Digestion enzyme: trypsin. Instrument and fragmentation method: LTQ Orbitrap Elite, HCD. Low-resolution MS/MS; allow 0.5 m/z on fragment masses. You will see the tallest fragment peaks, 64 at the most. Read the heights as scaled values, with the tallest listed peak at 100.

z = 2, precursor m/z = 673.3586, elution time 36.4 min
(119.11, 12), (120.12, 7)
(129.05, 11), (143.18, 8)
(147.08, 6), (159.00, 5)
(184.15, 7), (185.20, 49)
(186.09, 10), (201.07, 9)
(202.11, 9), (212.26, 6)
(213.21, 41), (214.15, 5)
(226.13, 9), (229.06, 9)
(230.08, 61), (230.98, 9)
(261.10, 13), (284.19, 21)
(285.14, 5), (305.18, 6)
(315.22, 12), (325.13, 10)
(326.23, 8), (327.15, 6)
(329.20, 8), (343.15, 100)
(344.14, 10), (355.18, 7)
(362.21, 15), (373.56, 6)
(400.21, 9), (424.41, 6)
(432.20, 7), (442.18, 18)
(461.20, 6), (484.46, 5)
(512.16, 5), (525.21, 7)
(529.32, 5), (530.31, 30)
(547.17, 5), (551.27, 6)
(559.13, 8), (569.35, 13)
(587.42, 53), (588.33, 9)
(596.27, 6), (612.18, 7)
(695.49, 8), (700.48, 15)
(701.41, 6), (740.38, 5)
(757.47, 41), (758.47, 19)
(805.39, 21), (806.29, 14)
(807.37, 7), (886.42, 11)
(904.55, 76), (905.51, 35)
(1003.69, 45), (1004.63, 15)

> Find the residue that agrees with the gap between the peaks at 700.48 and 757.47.
Difference 56.99, in line with glycine (G) (residue mass 57.02).

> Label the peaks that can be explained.
147.08 -> y1 | 305.18 -> y3 | 362.21 -> y4 | 530.31 -> y6 | 587.42 -> y7 | 700.48 -> y8 | 757.47 -> y9 | 904.55 -> y10 | 1003.69 -> y11 | 559.13 -> y12++ | 230.08 -> b2 | 343.15 -> b3 | 442.18 -> b4 | 129.05 -> y1-H2O | 569.35 -> y7-H2O | 740.38 -> y9-NH3 | 886.42 -> y10-H2O | 325.13 -> b3-H2O | 315.22 -> a3 | 120.12 -> immonium F | 588.33 -> y7 iso1 | 701.41 -> y8 iso1 | 758.47 -> y9 iso1 | 905.51 -> y10 iso1 | 1004.63 -> y11 iso1

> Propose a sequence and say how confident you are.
{"NDIVFGIGPAGTGK": "99%"}

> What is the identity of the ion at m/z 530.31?
m/z 530.31 is labelled y6, which refers to the last 6 residues (PAGTGK), charge 1+.

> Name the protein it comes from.
PhoH-like protein (Ccel_0574, B8I731, Ruminiclostridium cellulolyticum), residues 129 to 142.

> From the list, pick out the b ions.
b2, b3 and b4.